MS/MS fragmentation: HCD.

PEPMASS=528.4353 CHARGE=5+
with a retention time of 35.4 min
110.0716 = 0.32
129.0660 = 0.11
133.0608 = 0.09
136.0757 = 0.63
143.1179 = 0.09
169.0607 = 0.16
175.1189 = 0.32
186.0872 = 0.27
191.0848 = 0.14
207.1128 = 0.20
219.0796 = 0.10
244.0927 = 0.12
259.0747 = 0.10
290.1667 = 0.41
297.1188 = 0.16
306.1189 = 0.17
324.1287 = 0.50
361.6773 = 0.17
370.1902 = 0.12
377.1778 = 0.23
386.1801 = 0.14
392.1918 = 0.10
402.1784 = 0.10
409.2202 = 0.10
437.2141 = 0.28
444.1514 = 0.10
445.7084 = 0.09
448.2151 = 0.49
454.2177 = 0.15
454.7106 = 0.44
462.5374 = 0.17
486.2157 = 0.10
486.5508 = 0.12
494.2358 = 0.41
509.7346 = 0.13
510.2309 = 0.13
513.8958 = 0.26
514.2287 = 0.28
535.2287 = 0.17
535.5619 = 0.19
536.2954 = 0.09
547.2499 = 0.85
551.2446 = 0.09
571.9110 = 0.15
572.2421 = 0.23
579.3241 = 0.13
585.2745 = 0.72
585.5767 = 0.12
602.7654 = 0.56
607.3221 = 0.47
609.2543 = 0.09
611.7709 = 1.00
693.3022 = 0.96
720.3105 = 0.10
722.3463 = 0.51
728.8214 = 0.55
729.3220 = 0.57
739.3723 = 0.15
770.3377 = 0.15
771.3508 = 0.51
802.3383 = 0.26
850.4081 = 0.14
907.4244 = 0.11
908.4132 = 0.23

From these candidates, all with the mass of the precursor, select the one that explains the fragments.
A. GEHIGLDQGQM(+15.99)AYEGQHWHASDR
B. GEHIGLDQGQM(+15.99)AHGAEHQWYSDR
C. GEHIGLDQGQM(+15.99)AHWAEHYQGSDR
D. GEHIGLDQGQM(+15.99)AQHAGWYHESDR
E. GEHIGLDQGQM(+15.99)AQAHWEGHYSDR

A, peptide GEHIGLDQGQM(+15.99)AYEGQHWHASDR. Matched b and y ions by option: 25 for A, 17 for B, 17 for C, 17 for D and 17 for E.

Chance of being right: 0.99
Ion assignments: 611.77 y10++, 693.30 y11++, 547.25 y9++, 585.27 y5+, 136.08 immonium Y, 729.32 y12++ iso1, 602.77 y10-H2O++, 728.82 y12++, 722.35 b7+, 771.35 y6+, 324.13 b3+, 448.22 y4+, 607.32 b6+, 454.71 y7++, 494.24 b5+, 175.12 y1+, 110.07 immonium H, 437.21 b4+, 186.09 QG internal, 802.34 y13++, 377.18 y3+, 908.41 y7+, 535.56 y13+++ iso1, 306.12 b3-H2O+, 361.68 b7++, 462.54 y11+++, 535.23 y13+++, 169.06 b2-H2O+, 770.34 y13-CH4SO++, 454.22 b9++, 191.08 M(+15.99)A-CO internal, 386.18 y6++, 850.41 b8+, 579.32 a6+, 510.23 y8-NH3++, 509.73 b10-NH3++, 486.55 y12+++ iso1, 244.09 DQ internal, 907.42 b9+, 486.22 y12+++, 720.31 y12-NH3++, 219.08 M(+15.99)A internal, 409.22 a4+, 445.71 b9-NH3++